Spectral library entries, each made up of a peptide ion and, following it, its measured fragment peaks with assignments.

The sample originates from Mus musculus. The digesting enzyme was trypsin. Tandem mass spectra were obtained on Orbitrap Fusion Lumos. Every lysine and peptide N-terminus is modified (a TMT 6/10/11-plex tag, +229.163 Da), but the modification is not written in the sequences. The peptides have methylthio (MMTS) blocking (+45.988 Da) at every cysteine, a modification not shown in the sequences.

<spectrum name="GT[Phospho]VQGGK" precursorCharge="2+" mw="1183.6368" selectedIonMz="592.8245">
<peakList>
  <peak mz="173.149" int="5"/>
  <peak mz="175.156" int="1"/>
  <peak mz="176.159" int="3"/>
  <peak mz="178.322" int="2"/>
  <peak mz="230.170" int="15" ann="whole tag"/>
  <peak mz="248.181" int="1"/>
  <peak mz="299.191" int="4"/>
  <peak mz="317.202" int="1"/>
  <peak mz="338.803" int="1"/>
  <peak mz="370.228" int="3" ann="b2-H3PO4"/>
  <peak mz="376.275" int="5" ann="y1"/>
  <peak mz="384.244" int="2"/>
  <peak mz="397.168" int="4"/>
  <peak mz="410.788" int="1"/>
  <peak mz="418.772" int="1"/>
  <peak mz="428.798" int="2"/>
  <peak mz="469.297" int="2" ann="b3-H3PO4"/>
  <peak mz="473.328" int="1"/>
  <peak mz="487.307" int="1"/>
  <peak mz="490.318" int="5" ann="y3"/>
  <peak mz="502.705" int="2"/>
  <peak mz="529.839" int="2"/>
  <peak mz="534.831" int="6"/>
  <peak mz="535.324" int="3"/>
  <peak mz="539.279" int="2" ann="a3"/>
  <peak mz="543.836" int="100" ann="parent-H3PO4^2+"/>
  <peak mz="552.842" int="87"/>
  <peak mz="561.813" int="2"/>
  <peak mz="567.273" int="2" ann="b3"/>
  <peak mz="570.818" int="10"/>
  <peak mz="583.819" int="7" ann="parent-H2O^2+"/>
  <peak mz="584.313" int="3" ann="parent-NH3^2+"/>
  <peak mz="597.355" int="1" ann="b4-H3PO4"/>
  <peak mz="601.350" int="1" ann="y4-NH3"/>
  <peak mz="618.377" int="8" ann="y4"/>
  <peak mz="695.332" int="1" ann="b4"/>
  <peak mz="703.418" int="2"/>
  <peak mz="717.445" int="4" ann="y5"/>
  <peak mz="727.430" int="1"/>
  <peak mz="729.409" int="2"/>
  <peak mz="788.482" int="6"/>
  <peak mz="857.503" int="6"/>
  <peak mz="875.514" int="1"/>
  <peak mz="899.513" int="2"/>
  <peak mz="901.521" int="2"/>
  <peak mz="911.514" int="4"/>
  <peak mz="914.524" int="6"/>
  <peak mz="928.539" int="3"/>
  <peak mz="929.538" int="9"/>
  <peak mz="931.550" int="11"/>
  <peak mz="947.548" int="3"/>
  <peak mz="949.560" int="3"/>
</peakList>
</spectrum>
Est. probability: 99%

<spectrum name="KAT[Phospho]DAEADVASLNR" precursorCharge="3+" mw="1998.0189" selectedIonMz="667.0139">
<peakList>
  <peak mz="102.055" int="3" ann="imm(E)"/>
  <peak mz="110.071" int="11"/>
  <peak mz="175.119" int="5" ann="y1"/>
  <peak mz="230.170" int="17" ann="whole tag"/>
  <peak mz="241.082" int="3"/>
  <peak mz="248.180" int="3"/>
  <peak mz="259.092" int="2"/>
  <peak mz="280.220" int="3"/>
  <peak mz="294.217" int="4" ann="b1^2+"/>
  <peak mz="315.739" int="4"/>
  <peak mz="329.736" int="2" ann="b2^2+"/>
  <peak mz="343.254" int="2"/>
  <peak mz="371.254" int="11" ann="b3-H3PO4^2+"/>
  <peak mz="376.275" int="6"/>
  <peak mz="428.768" int="24" ann="b4-H3PO4^2+"/>
  <peak mz="437.773" int="6"/>
  <peak mz="463.308" int="5"/>
  <peak mz="477.756" int="6" ann="b4^2+"/>
  <peak mz="503.245" int="7"/>
  <peak mz="512.252" int="3"/>
  <peak mz="514.810" int="3"/>
  <peak mz="528.807" int="5" ann="b6-H3PO4^2+"/>
  <peak mz="542.349" int="3"/>
  <peak mz="560.316" int="4" ann="y5"/>
  <peak mz="577.351" int="7"/>
  <peak mz="577.797" int="3" ann="b6^2+"/>
  <peak mz="617.301" int="3"/>
  <peak mz="617.802" int="4"/>
  <peak mz="621.840" int="14" ann="b8-H3PO4^2+"/>
  <peak mz="628.351" int="12"/>
  <peak mz="630.845" int="4"/>
  <peak mz="634.048" int="3"/>
  <peak mz="634.355" int="100" ann="parent-H3PO4^3+"/>
  <peak mz="640.358" int="32"/>
  <peak mz="652.820" int="2"/>
  <peak mz="653.322" int="3"/>
  <peak mz="659.384" int="12" ann="y6"/>
  <peak mz="660.703" int="3"/>
  <peak mz="661.017" int="7"/>
  <peak mz="670.828" int="6" ann="b8^2+"/>
  <peak mz="671.379" int="3" ann="b9-H3PO4^2+"/>
  <peak mz="676.419" int="3"/>
  <peak mz="706.893" int="3" ann="b10-H3PO4^2+"/>
  <peak mz="721.447" int="4"/>
  <peak mz="739.381" int="2"/>
  <peak mz="741.402" int="3"/>
  <peak mz="747.456" int="5"/>
  <peak mz="750.409" int="3" ann="b11-H3PO4^2+"/>
  <peak mz="774.410" int="4" ann="y7"/>
  <peak mz="834.996" int="2"/>
  <peak mz="845.447" int="7" ann="y8"/>
  <peak mz="846.401" int="2"/>
  <peak mz="846.903" int="7"/>
  <peak mz="868.424" int="9"/>
  <peak mz="871.965" int="5"/>
  <peak mz="872.465" int="9"/>
  <peak mz="873.469" int="9"/>
  <peak mz="876.498" int="8"/>
  <peak mz="881.467" int="3"/>
  <peak mz="886.435" int="2"/>
  <peak mz="974.488" int="3" ann="y9"/>
  <peak mz="1045.526" int="15" ann="y10"/>
  <peak mz="1160.551" int="5" ann="y11"/>
  <peak mz="1243.589" int="2" ann="y12-H3PO4"/>
</peakList>
</spectrum>
Est. probability: 99%